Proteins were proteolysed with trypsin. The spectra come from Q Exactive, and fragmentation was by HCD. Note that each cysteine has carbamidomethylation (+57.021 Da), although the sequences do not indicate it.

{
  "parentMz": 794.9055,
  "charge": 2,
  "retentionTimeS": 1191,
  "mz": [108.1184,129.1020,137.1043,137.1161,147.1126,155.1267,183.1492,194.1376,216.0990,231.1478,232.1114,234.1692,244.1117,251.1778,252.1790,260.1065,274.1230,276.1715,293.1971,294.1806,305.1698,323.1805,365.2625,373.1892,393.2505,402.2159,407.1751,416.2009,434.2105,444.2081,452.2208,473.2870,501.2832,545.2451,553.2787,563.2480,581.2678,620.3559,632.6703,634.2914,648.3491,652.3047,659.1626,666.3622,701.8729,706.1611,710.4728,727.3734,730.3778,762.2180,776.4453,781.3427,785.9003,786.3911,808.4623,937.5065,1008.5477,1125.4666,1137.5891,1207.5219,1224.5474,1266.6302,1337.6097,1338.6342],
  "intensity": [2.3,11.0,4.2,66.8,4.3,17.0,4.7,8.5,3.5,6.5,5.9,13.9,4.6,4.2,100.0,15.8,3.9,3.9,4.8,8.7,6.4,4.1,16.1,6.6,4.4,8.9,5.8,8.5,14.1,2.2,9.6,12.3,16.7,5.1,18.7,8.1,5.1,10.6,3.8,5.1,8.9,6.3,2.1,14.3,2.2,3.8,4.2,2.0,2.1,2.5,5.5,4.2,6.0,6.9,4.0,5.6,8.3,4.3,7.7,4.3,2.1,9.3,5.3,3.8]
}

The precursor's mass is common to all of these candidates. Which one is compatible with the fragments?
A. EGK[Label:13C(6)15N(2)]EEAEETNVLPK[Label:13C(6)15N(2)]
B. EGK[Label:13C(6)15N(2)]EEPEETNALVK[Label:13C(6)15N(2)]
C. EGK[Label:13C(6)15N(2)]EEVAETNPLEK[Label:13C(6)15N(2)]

A. Matches among the b and y ions: 19 for A, 9 for B and 9 for C.

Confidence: 99%
Assignments: 155.1267 = y1, 252.1790 = y2, 365.2625 = y3, 808.4623 = y7, 937.5065 = y8, 1008.5477 = y9, 1137.5891 = y10, 1266.6302 = y11, 701.8729 = y12^2+, 730.3778 = y13^2+, 323.1805 = b3, 452.2208 = b4, 581.2678 = b5, 652.3047 = b6, 781.3427 = b7, 1125.4666 = b10, 563.2480 = b10^2+, 1224.5474 = b11, 1337.6097 = b12, 137.1161 = y1-H2O, 234.1692 = y2-H2O, 305.1698 = b3-H2O, 434.2105 = b4-H2O, 634.2914 = b6-H2O, 1207.5219 = b11-NH3, 785.9003 = precursor-H2O^2+, 786.3911 = precursor-NH3^2+, 194.1376 = GK[Label:13C(6)15N(2)] internal, 216.0990 = TN internal, 444.2081 = ETNV internal